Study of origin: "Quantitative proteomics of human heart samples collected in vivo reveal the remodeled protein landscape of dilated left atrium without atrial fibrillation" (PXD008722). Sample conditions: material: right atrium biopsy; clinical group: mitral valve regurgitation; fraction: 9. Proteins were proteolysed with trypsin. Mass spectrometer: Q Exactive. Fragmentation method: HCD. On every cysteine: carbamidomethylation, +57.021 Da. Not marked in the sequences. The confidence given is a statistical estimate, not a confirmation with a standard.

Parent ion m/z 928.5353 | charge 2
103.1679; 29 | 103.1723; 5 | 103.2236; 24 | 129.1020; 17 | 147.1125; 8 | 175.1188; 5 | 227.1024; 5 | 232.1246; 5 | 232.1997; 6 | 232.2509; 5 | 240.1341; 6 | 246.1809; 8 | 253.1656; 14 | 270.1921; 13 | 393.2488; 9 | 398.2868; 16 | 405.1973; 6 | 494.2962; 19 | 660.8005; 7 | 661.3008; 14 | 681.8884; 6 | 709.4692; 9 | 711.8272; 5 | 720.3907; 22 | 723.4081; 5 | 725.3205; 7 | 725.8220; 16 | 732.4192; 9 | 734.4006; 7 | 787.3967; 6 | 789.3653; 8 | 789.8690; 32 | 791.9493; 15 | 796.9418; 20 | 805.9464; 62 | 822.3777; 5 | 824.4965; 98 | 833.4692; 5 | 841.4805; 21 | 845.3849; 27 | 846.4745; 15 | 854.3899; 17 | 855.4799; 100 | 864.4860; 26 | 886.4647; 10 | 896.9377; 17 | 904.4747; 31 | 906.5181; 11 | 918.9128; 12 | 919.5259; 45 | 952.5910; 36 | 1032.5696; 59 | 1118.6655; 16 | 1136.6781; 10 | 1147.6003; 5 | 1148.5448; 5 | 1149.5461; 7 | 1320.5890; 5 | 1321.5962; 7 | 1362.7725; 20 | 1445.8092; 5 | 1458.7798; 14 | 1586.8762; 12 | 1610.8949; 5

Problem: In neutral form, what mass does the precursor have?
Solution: Neutral mass: 1855.056 Da; formula: (m/z − 1.00728) × 2.

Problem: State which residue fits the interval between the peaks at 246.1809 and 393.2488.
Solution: The spacing comes out at 147.0679. That corresponds to phenylalanine (F), residue mass 147.0684.

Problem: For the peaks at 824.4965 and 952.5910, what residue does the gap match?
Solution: The interval measures 128.0945 and matches lysine (K), residue mass 128.0950.

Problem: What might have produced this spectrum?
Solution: IRKPTLDKPSPETFVK (99%)

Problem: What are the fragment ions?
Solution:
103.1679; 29 ? | 103.1723; 5 ? | 103.2236; 24 ? | 129.1020; 17 y1-H2O | 147.1125; 8 y1 | 175.1188; 5 ? | 227.1024; 5 internal PE | 232.1246; 5 ? | 232.1997; 6 ? | 232.2509; 5 ? | 240.1341; 6 ? | 246.1809; 8 y2 | 253.1656; 14 b2-NH3 | 270.1921; 13 b2 | 393.2488; 9 y3 | 398.2868; 16 b3 | 405.1973; 6 ? | 494.2962; 19 y4 | 660.8005; 7 ? | 661.3008; 14 ? | 681.8884; 6 b12^2 | 709.4692; 9 b6 | 711.8272; 5 ? | 720.3907; 22 y6 | 723.4081; 5 b13-H2O^2 | 725.3205; 7 ? | 725.8220; 16 ? | 732.4192; 9 b13^2 | 734.4006; 7 ? | 787.3967; 6 ? | 789.3653; 8 ? | 789.8690; 32 ? | 791.9493; 15 ? | 796.9418; 20 b14-H2O^2 | 805.9464; 62 b14^2 | 822.3777; 5 ? | 824.4965; 98 b7 | 833.4692; 5 ? | 841.4805; 21 ? | 845.3849; 27 ? | 846.4745; 15 b15-H2O^2 | 854.3899; 17 ? | 855.4799; 100 b15^2 | 864.4860; 26 ? | 886.4647; 10 y8-H2O | 896.9377; 17 ? | 904.4747; 31 y8 | 906.5181; 11 ? | 918.9128; 12 ? | 919.5259; 45 parent-H2O^2 | 952.5910; 36 b8 | 1032.5696; 59 y9 | 1118.6655; 16 b10-H2O | 1136.6781; 10 b10 | 1147.6003; 5 y10 | 1148.5448; 5 ? | 1149.5461; 7 ? | 1320.5890; 5 ? | 1321.5962; 7 ? | 1362.7725; 20 b12 | 1445.8092; 5 b13-H2O | 1458.7798; 14 y13 | 1586.8762; 12 y14 | 1610.8949; 5 b14

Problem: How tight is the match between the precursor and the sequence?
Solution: Since the calculated m/z is 928.5356, the error works out to -0.4 ppm.